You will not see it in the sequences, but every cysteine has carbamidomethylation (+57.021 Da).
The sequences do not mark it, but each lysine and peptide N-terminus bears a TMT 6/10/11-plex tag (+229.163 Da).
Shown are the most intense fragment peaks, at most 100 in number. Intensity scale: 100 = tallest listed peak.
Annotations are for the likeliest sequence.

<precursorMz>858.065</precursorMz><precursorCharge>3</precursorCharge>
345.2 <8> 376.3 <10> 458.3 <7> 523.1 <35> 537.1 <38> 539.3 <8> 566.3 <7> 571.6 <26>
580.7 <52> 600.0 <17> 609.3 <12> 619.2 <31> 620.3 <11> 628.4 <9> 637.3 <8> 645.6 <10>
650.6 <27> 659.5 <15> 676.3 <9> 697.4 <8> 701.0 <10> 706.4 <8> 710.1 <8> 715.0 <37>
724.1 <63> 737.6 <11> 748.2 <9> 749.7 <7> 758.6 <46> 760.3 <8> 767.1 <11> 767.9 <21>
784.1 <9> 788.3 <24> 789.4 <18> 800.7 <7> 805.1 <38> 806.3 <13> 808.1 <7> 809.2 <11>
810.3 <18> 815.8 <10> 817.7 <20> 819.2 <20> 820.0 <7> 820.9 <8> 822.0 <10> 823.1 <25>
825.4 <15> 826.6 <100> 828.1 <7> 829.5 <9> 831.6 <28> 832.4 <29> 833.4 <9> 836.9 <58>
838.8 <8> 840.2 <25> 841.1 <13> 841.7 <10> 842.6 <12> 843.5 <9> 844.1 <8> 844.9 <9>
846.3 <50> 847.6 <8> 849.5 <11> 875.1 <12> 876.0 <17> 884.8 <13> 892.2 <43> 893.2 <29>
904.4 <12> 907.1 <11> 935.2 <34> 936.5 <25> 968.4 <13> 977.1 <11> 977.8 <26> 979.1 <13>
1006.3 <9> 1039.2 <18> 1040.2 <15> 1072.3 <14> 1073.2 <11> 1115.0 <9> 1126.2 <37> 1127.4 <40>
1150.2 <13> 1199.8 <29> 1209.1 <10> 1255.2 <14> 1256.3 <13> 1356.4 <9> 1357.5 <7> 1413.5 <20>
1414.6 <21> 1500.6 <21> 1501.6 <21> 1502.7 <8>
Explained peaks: b1 = 345.2, b2 = 458.3, b7^2 = 537.1, b8^2 = 580.7, y5 = 619.2, y5 iso1 = 620.3, y11^2 or b4 = 628.4, b11^2 = 724.1, y6 = 748.2, a5 = 760.3, b12^2 = 767.1, b5 = 788.3, y7 = 805.1, y15^2 = 819.2, y8 = 892.2, y8 iso1 = 893.2, b6 = 935.2, b16-H2O^2 = 968.4, y9 = 1039.2, y9 iso1 = 1040.2, b7 = 1072.3, b7 iso1 = 1073.2, y10 = 1126.2, y11 = 1255.2, y11 iso1 = 1256.3, y12 = 1356.4, y12 iso1 = 1357.5, y13 = 1413.5, y13 iso1 = 1414.6, y14 = 1500.6, y14 iso1 = 1501.6
Best match: DLLGCFHSGTESFSGEGCQVR
Certainty: 99%
Mods: only the fixed ones; Calculated mass: 2571.1685 Da; Protein match: Brefeldin A-inhibited guanine nucleotide-exchange protein 3 (ARFGEF3, Q5TH69); Taxon: Homo sapiens; Neutral mass: 2571.173 Da; Order taken from the database: L3-C5, G17-R21

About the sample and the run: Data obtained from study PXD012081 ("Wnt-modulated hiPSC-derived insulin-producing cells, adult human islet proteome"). Material from Homo sapiens was analysed. Recorded for this sample: run type: fraction series; material: hiPSC-derived pancreatic endocrine cells and adult pancreatic islets (mixed in TMT pool); extract: basic pH reversed-phase peptide fraction. Proteins were digested with trypsin. The instrument in this experiment was Orbitrap Fusion; ions were fragmented by CID. The fragment scans are low resolution (about ±0.5 m/z).